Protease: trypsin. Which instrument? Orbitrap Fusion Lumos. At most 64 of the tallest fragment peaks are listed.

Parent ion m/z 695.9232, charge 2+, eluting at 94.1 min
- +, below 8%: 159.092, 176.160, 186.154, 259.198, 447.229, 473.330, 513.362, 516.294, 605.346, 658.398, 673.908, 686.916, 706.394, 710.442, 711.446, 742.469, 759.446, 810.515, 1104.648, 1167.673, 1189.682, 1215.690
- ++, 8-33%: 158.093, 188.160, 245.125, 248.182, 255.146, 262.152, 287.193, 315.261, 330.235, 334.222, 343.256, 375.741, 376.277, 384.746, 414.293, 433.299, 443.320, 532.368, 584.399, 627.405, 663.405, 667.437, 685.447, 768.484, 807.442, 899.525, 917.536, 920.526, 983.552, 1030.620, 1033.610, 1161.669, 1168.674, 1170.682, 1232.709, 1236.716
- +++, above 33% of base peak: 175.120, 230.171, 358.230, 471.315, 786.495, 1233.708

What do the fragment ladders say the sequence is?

A neutral mass of 1389.832 Da follows from the precursor at m/z 695.9232 with charge 2+.

The y series goes from the C-terminus, and its starting value is water plus a proton (19.018):
y1 175.120: +156.102 = R
y2 262.152: +87.032 = S
y? 605.346: +343.194 = a stretch that the mass alone does not identify
y? 706.394: +101.048 = T
y? 807.442: +101.048 = T
y? 920.526: +113.084 = L/I
y? 1033.610: +113.084 = L/I
y? 1104.648: +71.038 = A
Remainder from the last y ion to MH+: 286.19 = G with the terminal +229.16

Series: b; read from: N-terminus; start: a proton (1.007):
b1 287.193: +286.186 = G with the terminal +229.16
b2 358.230: +71.037 = A
b3 471.315: +113.085 = L/I
b4 584.399: +113.084 = L/I
b5 685.447: +101.048 = T
b6 786.495: +101.048 = T
b7 917.536: +131.041 = M
b8 1030.620: +113.084 = L/I
The gap from the last b ion to the whole peptide (MH+, less water) is 342.21, which corresponds to a stretch that the mass alone does not identify

Across the two ladders, b 1030.620 to the complement of y 262.152: 99.07 = V

Record: peptide (+229.16)-GAILTTMLVSR, matched; mass 1389.822 Da, calculated. These steps cannot tell L from I.

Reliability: 0.99
Peak annotations:
y1-NH3 158.093
y1 175.120
whole tag 230.171
y2-NH3 245.125
a1 259.198
y2 262.152
b1 287.193
a2 330.235
b2 358.230
a3 443.320
internal LTTM 447.229
b3 471.315
b4 584.399
y5 605.346
b5-H2O 667.437
b5 685.447
p-H2O++ 686.916
y6 706.394
b6-H2O 768.484
b6 786.495
y7 807.442
b7-H2O 899.525
b7 917.536
y8 920.526
b8 1030.620
y9 1033.610
y10 1104.648